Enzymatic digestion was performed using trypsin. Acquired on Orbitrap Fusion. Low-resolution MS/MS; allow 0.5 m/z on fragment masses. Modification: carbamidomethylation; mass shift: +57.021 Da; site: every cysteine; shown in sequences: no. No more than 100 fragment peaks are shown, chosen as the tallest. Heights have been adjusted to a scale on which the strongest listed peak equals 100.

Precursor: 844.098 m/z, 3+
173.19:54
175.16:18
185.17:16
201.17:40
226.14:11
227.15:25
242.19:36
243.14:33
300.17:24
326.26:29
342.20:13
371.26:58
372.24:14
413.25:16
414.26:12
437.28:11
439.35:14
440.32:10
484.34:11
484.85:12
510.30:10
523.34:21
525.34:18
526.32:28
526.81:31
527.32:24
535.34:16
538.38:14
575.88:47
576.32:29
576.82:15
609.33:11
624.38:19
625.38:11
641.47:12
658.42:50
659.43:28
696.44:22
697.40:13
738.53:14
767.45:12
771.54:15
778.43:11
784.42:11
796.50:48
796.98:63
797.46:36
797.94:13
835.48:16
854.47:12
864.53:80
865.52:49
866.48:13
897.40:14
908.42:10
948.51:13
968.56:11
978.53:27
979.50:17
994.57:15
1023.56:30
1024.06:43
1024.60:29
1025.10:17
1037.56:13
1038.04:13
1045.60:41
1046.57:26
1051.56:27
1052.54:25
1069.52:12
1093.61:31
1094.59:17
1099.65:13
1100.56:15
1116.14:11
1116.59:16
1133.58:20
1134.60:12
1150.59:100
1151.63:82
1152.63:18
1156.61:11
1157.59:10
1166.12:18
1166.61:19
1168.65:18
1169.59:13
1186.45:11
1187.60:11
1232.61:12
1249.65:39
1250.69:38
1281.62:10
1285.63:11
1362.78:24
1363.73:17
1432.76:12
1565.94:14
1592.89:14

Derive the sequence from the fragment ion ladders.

Precursor m/z = 844.098, charge = 3+, neutral mass = 2529.272 Da.

From the C-terminus, the y series, with water plus one proton (19.018) as its origin:
y1 175.16: +156.14 = R
y3 437.28: +262.12 = a gap that fits D + F, or D + M(+15.99), or M + M, or V + Y (order open)
y4 538.38: +101.10 = T
y5 609.33: +70.95 = A
y6 696.44: +87.11 = S
y7 767.45: +71.01 = A
y8 864.53: +97.08 = P
y9 978.53: +114.00 = N
y10 1093.61: +115.08 = D
y11 1150.59: +56.98 = G
y12 1249.65: +99.06 = V
From the final y ion to the full peptide (MH+): 1280.63 = residues left unassigned

We read the b series from the N-terminus, starting from a proton (1.007):
b 300.17: +299.16 = a gap that fits L/I + W (order open)
b 413.25: +113.08 = L/I
b 624.38: +211.13 = a gap that fits N + P (order open)
b 784.42: +160.04 = C(+57.02)
b 897.40: +112.98 = L/I
b 968.56: +71.16 = A
b 1069.52: +100.96 = T
b 1168.65: +99.13 = V
b 1281.62: +112.97 = L/I

Result: <gap 299.16>L<gap 211.13>CLATVLVGDNPASAT<gap 262.12>R, incomplete where a mass is shown. Mass does not tell L from I, so L stands for either.

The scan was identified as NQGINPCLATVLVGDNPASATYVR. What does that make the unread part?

299.16 Da is NQG, whose residues add up to 299.123.
211.13 Da is NP, whose residues add up to 211.096.
262.12 Da is YV, whose residues add up to 262.132.
Peptide mass: 2529.265 Da (calculated).

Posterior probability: 99%
Matched peaks: y11 at 1150.59; y11 iso1 at 1151.63; y8 at 864.53; y8 iso1 at 865.52; y11^2 at 575.88; y12 at 1249.65; y12 iso1 at 1250.69; y10 at 1093.61; y9 at 978.53; b10-H2O at 1051.56; y13 or b13-H2O at 1362.78; b3 at 300.17; y6 at 696.44; y11-NH3 at 1133.58; b6 at 624.38; b11 at 1168.65; y1 at 175.16; y10 iso1 at 1094.59; y9 iso1 at 979.50; b4 at 413.25; y4 at 538.38; b8 at 897.40; y6 iso1 at 697.40; b11 iso1 at 1169.59; y12-NH3 at 1232.61; b12^2 at 641.47; b10 at 1069.52; y11-NH3 iso1 at 1134.60; y7 at 767.45; y21^2 at 1116.14; y3 at 437.28; b7 at 784.42; y5 at 609.33; b9 at 968.56; b2-NH3 at 226.14; b5-NH3 at 510.30; b12 at 1281.62